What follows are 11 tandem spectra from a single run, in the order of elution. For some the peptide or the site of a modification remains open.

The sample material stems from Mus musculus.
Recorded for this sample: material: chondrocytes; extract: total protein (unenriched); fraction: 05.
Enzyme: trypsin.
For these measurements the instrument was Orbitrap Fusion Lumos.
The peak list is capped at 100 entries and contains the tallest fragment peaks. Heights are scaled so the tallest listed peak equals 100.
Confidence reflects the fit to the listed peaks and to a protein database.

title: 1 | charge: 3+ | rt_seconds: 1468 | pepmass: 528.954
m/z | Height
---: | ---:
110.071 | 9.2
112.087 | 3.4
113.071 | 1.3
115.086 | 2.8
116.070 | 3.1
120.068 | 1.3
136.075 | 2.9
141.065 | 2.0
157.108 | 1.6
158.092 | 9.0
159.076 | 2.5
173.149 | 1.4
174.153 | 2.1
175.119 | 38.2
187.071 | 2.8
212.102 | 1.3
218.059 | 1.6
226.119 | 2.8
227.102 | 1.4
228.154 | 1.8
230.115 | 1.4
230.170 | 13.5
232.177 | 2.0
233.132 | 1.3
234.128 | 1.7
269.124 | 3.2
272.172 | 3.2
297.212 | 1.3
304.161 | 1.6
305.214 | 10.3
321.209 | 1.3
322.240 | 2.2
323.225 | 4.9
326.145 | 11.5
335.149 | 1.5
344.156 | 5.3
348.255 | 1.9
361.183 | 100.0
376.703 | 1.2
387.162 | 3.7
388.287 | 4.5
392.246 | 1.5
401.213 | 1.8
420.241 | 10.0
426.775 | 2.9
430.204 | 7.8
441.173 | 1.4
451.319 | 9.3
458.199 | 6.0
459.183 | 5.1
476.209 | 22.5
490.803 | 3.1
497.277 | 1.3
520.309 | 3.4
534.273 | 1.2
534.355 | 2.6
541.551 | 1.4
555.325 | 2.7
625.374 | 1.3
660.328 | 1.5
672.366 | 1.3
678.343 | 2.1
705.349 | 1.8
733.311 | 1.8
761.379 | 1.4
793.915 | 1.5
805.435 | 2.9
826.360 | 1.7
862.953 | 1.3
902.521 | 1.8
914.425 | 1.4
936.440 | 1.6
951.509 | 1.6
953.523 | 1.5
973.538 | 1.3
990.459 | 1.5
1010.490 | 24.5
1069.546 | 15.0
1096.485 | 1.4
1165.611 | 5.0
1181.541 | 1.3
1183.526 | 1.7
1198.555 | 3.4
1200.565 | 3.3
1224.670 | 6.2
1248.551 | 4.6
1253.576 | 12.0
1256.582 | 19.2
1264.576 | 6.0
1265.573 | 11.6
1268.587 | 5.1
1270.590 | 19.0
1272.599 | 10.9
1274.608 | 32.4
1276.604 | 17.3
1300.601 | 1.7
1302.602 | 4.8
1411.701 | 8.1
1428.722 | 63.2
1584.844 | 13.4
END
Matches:
* [+304.2071]-DK[+304.2071]QEN[+0.9840]GER (0.99)
Modified residues: a TMTpro tag on the N-terminus, a TMTpro tag on K2 and deamidation on N5
Molecular formula: C53[13C]14H111N15[15N]4O24
Share of listed intensity explained: 37%
Backbone bonds with an ion: 7 of 7
Peak assignments: {"112.087": "imm. R-NH3", "157.108": "y1-H2O", "158.092": "y1-NH3", "175.119": "y1", "304.161": "y2", "305.214": "intact tag", "344.156": "y3-NH3", "361.183": "y3", "392.246": "a1", "420.241": "b1", "426.775": "b2^2", "458.199": "y4-H2O", "459.183": "y4-NH3", "476.209": "y4", "490.803": "b3^2", "555.325": "b4^2", "733.311": "y6", "805.435": "K[+304.2071]QEN[+0.9840] internal", "1165.611": "y7", "1224.670": "b5", "1584.844": "p"}

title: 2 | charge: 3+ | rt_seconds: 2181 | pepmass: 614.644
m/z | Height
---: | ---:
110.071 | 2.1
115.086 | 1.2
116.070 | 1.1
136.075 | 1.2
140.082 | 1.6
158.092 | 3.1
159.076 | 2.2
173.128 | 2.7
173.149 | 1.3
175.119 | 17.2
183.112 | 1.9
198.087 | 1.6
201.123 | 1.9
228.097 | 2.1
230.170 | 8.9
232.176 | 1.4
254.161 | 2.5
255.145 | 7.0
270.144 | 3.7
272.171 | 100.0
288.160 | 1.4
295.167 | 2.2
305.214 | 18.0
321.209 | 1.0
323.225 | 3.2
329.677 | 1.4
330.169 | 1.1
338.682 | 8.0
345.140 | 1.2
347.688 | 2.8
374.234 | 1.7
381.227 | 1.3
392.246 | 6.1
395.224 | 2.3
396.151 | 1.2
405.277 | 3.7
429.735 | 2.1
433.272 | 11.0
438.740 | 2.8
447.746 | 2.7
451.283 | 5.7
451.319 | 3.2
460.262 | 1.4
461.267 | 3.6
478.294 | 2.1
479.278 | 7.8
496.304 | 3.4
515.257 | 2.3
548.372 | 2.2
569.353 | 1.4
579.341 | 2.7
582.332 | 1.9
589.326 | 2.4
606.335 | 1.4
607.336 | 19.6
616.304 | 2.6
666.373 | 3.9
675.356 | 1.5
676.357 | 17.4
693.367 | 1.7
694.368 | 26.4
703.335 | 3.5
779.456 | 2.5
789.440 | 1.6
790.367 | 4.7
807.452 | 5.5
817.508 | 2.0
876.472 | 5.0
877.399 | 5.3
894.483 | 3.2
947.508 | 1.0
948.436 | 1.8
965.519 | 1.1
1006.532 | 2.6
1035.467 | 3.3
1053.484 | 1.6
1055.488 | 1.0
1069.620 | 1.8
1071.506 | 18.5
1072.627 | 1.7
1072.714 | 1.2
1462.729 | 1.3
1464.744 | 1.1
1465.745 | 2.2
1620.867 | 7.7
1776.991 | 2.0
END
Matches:
* [+304.2071]-SSQSLSASSSTGADPR (0.99)
Modified residues: a TMTpro tag on the N-terminus
Molecular formula: C67[13C]7H125N21[15N]2O31
Share of listed intensity explained: 68%
Backbone bonds with an ion: 13 of 15
Peak assignments: {"158.092": "y1-NH3", "159.076": "SA internal", "173.128": "SL-CO internal", "175.119": "y1", "183.112": "SL-H2O internal", "201.123": "SL internal", "254.161": "y2-H2O", "255.145": "y2-NH3", "272.171": "y2", "305.214": "intact tag", "345.140": "TGAD internal", "392.246": "b1", "451.283": "a2", "461.267": "b2-H2O", "479.278": "b2", "515.257": "y5", "579.341": "a3", "589.326": "b3-H2O", "607.336": "b3", "616.304": "y6", "666.373": "a4", "676.357": "b4-H2O", "694.368": "b4", "703.335": "y7", "779.456": "a5", "789.440": "b5-H2O", "790.367": "y8", "807.452": "b5", "876.472": "b6-H2O", "877.399": "y9", "894.483": "b6", "947.508": "b7-H2O", "948.436": "y10", "965.519": "b7", "1035.467": "y11"}

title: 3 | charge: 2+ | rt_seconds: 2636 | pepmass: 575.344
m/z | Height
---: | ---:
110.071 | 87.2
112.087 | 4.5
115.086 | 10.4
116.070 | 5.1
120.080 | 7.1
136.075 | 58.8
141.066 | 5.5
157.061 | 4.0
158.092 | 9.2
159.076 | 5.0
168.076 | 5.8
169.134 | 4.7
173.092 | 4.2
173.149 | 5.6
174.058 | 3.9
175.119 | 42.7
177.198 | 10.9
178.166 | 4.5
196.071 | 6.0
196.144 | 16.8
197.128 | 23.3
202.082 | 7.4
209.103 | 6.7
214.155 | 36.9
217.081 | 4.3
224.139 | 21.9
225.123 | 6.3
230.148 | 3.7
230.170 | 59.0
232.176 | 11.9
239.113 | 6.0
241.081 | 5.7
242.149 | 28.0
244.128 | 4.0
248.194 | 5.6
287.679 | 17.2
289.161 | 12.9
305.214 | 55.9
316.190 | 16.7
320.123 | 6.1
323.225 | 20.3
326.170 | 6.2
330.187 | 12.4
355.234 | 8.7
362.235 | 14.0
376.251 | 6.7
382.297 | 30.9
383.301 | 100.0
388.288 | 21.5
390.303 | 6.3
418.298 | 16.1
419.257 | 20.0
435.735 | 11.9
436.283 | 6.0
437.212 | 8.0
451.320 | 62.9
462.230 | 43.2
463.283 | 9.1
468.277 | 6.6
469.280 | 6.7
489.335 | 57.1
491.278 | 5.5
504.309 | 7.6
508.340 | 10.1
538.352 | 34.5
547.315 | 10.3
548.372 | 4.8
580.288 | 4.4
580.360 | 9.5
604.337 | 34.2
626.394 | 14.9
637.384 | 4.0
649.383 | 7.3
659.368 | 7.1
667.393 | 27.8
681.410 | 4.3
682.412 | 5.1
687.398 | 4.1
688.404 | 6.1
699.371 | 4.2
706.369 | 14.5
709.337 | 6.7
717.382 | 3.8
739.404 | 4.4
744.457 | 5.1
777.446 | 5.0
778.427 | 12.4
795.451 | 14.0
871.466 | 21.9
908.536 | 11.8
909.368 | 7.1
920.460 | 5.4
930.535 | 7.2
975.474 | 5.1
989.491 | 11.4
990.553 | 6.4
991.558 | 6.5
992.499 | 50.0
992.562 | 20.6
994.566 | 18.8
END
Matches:
* QLIQESK[+304.2071] (0.98)
Modified residues: a TMTpro tag on K7
Molecular formula: C44[13C]7H89N11[15N]2O16
Share of listed intensity explained: 22%
Backbone bonds with an ion: 5 of 6
Peak assignments: {"214.155": "a2", "224.139": "b2-H2O", "225.123": "b2-NH3", "242.149": "b2", "305.214": "intact tag", "355.234": "b3", "451.320": "y1", "538.352": "y2", "649.383": "y3-H2O", "667.393": "y3", "699.371": "b6", "777.446": "y4-H2O", "778.427": "y4-NH3", "795.451": "y4", "908.536": "y5"}

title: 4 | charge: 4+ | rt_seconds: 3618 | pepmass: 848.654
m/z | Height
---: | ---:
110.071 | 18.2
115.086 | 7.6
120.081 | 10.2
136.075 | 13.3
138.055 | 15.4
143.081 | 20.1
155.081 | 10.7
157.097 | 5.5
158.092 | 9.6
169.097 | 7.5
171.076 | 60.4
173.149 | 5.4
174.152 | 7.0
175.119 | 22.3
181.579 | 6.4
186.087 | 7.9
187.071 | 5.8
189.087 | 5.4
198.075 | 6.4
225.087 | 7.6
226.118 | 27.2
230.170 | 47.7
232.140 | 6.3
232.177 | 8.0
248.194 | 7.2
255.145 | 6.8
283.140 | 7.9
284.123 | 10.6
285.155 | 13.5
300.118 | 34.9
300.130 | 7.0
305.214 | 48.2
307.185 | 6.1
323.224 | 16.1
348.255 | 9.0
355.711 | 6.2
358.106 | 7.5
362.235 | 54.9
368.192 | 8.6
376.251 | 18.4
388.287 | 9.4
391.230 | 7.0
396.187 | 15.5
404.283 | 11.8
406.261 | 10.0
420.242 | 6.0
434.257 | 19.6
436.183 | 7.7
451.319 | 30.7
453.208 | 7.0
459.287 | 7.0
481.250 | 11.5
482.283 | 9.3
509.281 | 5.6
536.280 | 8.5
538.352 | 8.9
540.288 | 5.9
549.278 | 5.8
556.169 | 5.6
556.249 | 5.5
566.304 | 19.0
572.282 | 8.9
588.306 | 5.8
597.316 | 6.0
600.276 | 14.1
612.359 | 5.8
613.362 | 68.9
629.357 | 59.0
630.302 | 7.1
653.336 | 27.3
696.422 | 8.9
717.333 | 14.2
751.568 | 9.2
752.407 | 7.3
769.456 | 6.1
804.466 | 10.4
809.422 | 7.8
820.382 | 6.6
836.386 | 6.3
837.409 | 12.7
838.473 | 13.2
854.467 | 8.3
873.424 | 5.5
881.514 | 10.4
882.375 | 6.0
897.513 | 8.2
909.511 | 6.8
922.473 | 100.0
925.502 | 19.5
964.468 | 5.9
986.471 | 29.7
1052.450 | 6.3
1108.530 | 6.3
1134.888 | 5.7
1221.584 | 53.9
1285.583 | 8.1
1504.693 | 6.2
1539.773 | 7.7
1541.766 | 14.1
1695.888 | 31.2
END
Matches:
* [+304.2071]-GPPGPAGAP[+15.9949]GPQGFQGNP[+15.9949]GEP[+15.9949]GEP[+15.9949]GVSGPM[+15.9949]GPR (0.35)
Peak assignments: {"120.081": "imm. F", "158.092": "y1-NH3", "175.119": "y1", "255.145": "y2-NH3", "305.214": "intact tag", "362.235": "b1", "459.287": "b2", "509.281": "y5-CH4SO", "556.249": "y5-NH3", "566.304": "y6-CH4SO", "613.362": "b4", "630.302": "y6", "653.336": "y7-CH4SO", "717.333": "y7", "752.407": "y8-CH4SO", "809.422": "y9-CH4SO", "838.473": "b7", "873.424": "y9", "881.514": "a8", "909.511": "b8", "922.473": "y10-CH4SO", "986.471": "y10", "1108.530": "y12-CH4SO", "1221.584": "y13-CH4SO", "1285.583": "y13"}

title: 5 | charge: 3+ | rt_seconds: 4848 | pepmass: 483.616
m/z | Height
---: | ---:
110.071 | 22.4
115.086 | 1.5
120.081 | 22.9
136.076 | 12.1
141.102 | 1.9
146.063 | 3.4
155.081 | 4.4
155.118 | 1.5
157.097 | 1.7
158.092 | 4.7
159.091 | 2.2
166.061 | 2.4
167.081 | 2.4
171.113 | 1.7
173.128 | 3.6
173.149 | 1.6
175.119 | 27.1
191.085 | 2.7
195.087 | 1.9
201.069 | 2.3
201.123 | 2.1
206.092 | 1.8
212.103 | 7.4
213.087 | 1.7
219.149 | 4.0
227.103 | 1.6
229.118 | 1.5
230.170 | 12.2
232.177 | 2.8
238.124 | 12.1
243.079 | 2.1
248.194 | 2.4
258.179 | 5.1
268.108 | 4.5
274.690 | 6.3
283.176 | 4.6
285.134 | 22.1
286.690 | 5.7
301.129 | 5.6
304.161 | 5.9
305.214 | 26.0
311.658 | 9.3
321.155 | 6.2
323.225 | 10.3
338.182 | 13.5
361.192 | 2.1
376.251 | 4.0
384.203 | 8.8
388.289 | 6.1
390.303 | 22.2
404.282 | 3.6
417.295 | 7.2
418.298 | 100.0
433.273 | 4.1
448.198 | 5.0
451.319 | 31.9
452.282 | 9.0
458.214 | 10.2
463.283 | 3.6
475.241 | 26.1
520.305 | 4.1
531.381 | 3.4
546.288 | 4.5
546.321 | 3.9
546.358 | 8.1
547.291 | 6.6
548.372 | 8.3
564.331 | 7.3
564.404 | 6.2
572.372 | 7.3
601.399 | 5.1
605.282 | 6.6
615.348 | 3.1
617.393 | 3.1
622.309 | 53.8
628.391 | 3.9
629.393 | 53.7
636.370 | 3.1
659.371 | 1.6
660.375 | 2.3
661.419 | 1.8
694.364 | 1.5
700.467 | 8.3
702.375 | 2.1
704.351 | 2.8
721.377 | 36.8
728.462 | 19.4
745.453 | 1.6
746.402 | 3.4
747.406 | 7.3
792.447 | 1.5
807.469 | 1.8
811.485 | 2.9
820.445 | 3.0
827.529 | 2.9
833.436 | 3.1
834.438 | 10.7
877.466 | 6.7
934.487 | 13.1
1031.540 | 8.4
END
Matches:
* [+304.2071]-LPGGVVFHYR (0.99)
Modified residues: a TMTpro tag on the N-terminus
Molecular formula: C63[13C]7H106N16[15N]2O15
Share of listed intensity explained: 68%
Backbone bonds with an ion: 9 of 9
Peak assignments: {"110.071": "imm. H", "120.081": "imm. F", "136.076": "imm. Y", "155.081": "PG internal", "157.097": "GV internal", "158.092": "y1-NH3", "175.119": "y1", "212.103": "PGG internal", "238.124": "y3^2", "285.134": "FH internal", "301.129": "HY internal", "305.214": "intact tag", "311.658": "y4^2", "321.155": "y2-NH3", "338.182": "y2", "361.192": "y5^2", "384.203": "VFH internal", "390.303": "a1", "418.298": "b1", "448.198": "FHY internal", "458.214": "y3-NH3", "475.241": "y3", "572.372": "b3", "601.399": "a4", "605.282": "y4-NH3", "622.309": "y4", "629.393": "b4", "700.467": "a5", "704.351": "y5-NH3", "721.377": "y5", "728.462": "b5", "820.445": "y6", "827.529": "b6", "877.466": "y7", "934.487": "y8", "1031.540": "y9"}

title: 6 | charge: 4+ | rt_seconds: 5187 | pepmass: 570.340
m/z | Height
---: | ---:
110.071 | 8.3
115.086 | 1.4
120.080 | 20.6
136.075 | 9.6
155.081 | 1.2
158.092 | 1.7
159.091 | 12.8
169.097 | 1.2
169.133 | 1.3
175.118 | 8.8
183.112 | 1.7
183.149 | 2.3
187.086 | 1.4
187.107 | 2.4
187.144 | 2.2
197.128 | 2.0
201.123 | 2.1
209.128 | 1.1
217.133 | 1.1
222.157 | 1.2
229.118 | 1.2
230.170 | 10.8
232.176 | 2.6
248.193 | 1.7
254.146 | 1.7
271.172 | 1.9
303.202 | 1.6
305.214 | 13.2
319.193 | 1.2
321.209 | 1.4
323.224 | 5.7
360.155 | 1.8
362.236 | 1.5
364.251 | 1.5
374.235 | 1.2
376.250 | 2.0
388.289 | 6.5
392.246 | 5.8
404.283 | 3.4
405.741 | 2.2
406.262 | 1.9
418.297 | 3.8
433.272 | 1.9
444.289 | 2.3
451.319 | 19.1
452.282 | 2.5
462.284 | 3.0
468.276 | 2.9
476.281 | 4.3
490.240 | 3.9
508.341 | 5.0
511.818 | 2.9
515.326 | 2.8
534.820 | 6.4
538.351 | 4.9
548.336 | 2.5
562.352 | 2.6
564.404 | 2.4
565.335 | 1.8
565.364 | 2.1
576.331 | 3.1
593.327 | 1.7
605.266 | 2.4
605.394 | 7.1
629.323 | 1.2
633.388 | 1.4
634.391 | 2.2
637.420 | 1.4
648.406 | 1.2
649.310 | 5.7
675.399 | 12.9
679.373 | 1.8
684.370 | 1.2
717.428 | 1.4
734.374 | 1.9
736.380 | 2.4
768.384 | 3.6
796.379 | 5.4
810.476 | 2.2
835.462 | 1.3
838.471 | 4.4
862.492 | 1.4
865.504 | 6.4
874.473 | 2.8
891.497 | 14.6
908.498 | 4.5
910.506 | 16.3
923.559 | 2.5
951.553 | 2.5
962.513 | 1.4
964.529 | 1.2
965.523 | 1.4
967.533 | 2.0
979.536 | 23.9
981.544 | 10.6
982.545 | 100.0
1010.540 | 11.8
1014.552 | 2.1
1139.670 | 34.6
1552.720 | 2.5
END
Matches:
* [+304.2071]-SRFQSASTAK[+304.2071]GPK[+304.2071] as its M+1 isotope (0.85)
Modified residues: a TMTpro tag on the N-terminus, a TMTpro tag on K10 and a TMTpro tag on K13
Molecular formula: C82[13C]21H172N22[15N]6O28
Share of listed intensity explained: 37%
Backbone bonds with an ion: 6 of 12
Peak assignments: {"120.080": "imm. F", "303.202": "y3^2", "305.214": "intact tag", "364.251": "a1", "392.246": "b1", "451.319": "y1", "605.394": "y3", "865.504": "b11^2", "910.506": "b5", "981.544": "b6", "982.545": "b6+i"}

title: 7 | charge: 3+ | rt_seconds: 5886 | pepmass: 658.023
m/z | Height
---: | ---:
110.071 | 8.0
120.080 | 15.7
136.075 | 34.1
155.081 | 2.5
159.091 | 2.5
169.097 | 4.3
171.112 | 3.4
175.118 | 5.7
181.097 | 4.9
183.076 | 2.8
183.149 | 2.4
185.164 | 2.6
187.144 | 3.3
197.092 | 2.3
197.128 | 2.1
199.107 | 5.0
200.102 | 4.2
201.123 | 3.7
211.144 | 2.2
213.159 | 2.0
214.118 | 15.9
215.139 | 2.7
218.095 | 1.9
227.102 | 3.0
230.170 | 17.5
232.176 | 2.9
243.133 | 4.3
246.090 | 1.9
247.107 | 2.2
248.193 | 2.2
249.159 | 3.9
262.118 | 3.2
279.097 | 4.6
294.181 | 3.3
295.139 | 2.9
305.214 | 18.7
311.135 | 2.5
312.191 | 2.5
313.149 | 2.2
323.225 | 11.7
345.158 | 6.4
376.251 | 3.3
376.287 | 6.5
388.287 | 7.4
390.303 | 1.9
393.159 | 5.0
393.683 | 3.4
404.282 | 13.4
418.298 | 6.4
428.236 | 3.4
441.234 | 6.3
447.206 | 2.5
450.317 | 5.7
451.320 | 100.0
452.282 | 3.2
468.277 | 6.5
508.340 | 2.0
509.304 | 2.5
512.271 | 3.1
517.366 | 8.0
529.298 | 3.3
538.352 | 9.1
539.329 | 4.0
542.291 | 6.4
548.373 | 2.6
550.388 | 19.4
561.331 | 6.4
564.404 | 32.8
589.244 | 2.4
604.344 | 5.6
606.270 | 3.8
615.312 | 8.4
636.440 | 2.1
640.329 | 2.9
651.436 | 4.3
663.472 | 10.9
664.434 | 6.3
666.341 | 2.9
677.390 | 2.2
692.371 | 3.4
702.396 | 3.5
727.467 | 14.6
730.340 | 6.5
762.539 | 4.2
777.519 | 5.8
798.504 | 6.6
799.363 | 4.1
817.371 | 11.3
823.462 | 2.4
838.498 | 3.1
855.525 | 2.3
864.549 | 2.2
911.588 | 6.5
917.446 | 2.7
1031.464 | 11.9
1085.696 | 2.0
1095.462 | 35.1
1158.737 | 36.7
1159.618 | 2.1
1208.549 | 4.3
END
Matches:
* VNMFNPTLEAQYIK[+304.2071] (0.99)
Modified residues: a TMTpro tag on K14
Molecular formula: C84[13C]7H143N19[15N]2O25S
Share of listed intensity explained: 39%
Backbone bonds with an ion: 8 of 13
Peak assignments: {"120.080": "imm. F", "136.075": "imm. Y", "197.092": "b2-NH3", "214.118": "b2", "294.181": "PTL-H2O internal", "295.139": "NPT-H2O internal", "305.214": "intact tag", "312.191": "PTL internal", "313.149": "NPT internal", "345.158": "b3", "393.159": "NMF internal", "441.234": "PTLE internal", "451.320": "y1", "512.271": "PTLEA internal", "564.404": "y2", "589.244": "b5-NH3", "606.270": "b5", "640.329": "PTLEAQ internal", "727.467": "y3", "838.498": "y4-NH3", "855.525": "y4", "917.446": "b8"}

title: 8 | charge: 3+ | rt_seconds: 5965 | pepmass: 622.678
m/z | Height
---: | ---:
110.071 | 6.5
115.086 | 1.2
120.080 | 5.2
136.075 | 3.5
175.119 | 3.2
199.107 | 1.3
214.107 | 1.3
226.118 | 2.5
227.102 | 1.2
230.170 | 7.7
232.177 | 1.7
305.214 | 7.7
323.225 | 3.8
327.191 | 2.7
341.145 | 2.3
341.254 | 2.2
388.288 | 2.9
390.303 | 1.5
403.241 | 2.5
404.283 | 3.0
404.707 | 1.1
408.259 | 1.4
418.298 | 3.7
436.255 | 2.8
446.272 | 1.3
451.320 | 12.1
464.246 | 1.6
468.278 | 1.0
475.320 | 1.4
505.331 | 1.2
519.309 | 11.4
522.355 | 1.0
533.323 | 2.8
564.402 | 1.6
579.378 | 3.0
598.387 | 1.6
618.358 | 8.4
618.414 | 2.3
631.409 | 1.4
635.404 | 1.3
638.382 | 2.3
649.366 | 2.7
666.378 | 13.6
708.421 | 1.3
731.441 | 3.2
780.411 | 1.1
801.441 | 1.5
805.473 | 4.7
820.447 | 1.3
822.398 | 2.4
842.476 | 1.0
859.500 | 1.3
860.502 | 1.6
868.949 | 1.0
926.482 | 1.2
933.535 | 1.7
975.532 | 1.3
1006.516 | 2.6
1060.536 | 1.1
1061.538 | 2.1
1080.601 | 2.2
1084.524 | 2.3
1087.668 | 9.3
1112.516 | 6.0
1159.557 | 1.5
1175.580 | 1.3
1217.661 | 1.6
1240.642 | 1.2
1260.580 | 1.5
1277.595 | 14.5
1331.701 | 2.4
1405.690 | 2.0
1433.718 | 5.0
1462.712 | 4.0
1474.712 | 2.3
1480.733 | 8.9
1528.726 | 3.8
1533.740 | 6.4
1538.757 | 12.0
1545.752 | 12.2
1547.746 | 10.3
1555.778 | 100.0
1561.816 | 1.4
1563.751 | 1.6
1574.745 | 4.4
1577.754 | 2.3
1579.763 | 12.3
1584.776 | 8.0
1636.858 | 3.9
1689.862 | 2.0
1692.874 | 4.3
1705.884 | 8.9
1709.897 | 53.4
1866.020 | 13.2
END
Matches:
* [+304.2071]-VDFPQDQLATLTGR as its M+1 isotope (0.80)
Peak assignments: {"120.080": "imm. F", "175.119": "y1", "305.214": "intact tag", "404.283": "b1", "446.272": "y4", "519.309": "b2", "618.358": "y6", "638.382": "a3", "666.378": "b3", "731.441": "y7", "842.476": "y8-NH3", "859.500": "y8", "860.502": "y8+i", "1006.516": "b6"}

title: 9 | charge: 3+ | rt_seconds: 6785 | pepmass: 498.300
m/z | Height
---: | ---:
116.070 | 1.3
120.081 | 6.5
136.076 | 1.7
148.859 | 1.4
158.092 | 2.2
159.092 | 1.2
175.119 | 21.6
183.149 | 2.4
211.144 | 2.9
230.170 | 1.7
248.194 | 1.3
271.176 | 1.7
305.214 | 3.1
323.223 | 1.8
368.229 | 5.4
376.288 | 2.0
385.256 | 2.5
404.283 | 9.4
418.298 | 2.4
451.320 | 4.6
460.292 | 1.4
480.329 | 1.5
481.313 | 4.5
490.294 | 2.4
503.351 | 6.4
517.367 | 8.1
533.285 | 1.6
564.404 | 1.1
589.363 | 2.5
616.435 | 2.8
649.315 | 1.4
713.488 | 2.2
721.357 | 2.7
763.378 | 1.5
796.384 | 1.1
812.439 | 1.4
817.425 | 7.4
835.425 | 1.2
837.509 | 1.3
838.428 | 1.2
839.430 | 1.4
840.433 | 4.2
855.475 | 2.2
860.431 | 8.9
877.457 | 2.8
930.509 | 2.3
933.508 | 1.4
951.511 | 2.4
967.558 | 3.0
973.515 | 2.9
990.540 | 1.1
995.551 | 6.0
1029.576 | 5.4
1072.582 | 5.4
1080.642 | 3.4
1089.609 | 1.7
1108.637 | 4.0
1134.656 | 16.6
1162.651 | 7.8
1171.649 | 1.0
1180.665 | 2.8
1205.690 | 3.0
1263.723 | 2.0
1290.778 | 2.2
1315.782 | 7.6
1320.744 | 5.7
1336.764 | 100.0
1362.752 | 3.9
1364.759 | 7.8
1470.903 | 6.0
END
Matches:
* [+304.2071]-VVLPMELPIR plus a sodium ion in place of a proton (+21.982 Da), site not determined (0.90)
Peak assignments: {"158.092": "y1-NH3", "175.119": "y1", "271.176": "y2-NH3", "305.214": "intact tag", "368.229": "y3-NH3", "376.288": "a1", "385.256": "y3", "404.283": "b1", "480.329": "y4-H2O", "481.313": "y4-NH3", "503.351": "b2", "616.435": "b3", "713.488": "b4", "763.378": "y6-NH3", "860.431": "y7-NH3", "877.457": "y7", "967.558": "a6", "973.515": "y8-NH3", "990.540": "y8", "995.551": "b6", "1072.582": "y9-NH3", "1080.642": "a7", "1089.609": "y9", "1108.637": "b7", "1205.690": "b8"}

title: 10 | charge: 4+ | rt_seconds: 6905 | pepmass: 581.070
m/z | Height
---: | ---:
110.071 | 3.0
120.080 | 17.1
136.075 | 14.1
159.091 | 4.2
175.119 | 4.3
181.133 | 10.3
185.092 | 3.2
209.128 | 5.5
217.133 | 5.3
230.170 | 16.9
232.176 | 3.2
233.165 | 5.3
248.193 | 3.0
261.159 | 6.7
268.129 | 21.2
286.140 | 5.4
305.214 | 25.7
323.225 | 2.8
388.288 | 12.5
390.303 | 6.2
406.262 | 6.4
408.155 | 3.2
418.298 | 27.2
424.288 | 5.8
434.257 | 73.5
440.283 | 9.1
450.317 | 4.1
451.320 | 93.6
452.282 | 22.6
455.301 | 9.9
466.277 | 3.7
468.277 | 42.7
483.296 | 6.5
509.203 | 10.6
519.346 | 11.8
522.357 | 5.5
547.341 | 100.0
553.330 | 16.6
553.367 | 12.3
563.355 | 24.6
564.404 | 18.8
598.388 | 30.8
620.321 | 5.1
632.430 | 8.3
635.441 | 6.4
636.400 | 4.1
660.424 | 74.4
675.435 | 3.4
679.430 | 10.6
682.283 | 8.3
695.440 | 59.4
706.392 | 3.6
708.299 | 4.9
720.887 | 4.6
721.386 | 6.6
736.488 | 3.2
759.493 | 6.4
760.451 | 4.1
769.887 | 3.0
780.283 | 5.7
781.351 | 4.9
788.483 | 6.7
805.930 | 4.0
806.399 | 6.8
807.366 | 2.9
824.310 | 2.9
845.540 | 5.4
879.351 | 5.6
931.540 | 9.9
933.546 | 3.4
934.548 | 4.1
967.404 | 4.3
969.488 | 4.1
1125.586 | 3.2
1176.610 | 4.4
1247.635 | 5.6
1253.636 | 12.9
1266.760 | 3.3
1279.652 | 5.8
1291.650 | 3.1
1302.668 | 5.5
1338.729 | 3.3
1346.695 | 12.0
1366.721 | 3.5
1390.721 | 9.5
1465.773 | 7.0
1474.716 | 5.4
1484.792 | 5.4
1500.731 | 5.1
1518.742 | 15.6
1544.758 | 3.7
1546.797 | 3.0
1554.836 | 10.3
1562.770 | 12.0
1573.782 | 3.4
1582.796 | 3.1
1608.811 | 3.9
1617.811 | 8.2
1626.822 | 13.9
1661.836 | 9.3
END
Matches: no peptide assigned

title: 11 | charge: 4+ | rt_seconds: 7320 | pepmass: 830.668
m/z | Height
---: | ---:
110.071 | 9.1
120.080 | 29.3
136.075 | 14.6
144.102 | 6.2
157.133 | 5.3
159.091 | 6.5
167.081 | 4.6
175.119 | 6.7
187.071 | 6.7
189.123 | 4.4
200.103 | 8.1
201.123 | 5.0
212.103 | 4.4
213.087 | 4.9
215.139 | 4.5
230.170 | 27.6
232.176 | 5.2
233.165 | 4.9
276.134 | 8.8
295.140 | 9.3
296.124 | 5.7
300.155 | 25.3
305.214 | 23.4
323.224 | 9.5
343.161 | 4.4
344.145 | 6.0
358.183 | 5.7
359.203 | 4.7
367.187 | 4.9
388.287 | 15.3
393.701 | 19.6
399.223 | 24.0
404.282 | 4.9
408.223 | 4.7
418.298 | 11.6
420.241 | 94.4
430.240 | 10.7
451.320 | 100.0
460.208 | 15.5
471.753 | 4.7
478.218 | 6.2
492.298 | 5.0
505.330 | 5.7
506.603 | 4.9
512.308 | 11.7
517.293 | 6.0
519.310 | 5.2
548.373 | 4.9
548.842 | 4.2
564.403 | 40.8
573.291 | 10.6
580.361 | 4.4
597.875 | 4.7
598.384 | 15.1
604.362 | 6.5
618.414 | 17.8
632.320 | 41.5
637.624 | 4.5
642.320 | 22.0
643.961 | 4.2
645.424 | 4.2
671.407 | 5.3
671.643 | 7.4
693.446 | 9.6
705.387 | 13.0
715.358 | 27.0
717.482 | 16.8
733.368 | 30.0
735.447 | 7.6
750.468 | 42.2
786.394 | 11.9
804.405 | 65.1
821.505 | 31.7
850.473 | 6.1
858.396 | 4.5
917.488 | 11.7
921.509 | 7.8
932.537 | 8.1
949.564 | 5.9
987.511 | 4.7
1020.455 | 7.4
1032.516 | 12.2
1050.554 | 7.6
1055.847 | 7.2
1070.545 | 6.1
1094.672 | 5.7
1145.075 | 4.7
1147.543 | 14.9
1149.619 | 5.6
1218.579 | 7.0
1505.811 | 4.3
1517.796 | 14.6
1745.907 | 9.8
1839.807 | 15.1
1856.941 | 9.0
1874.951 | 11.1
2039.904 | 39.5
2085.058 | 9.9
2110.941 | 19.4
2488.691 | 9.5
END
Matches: no confident match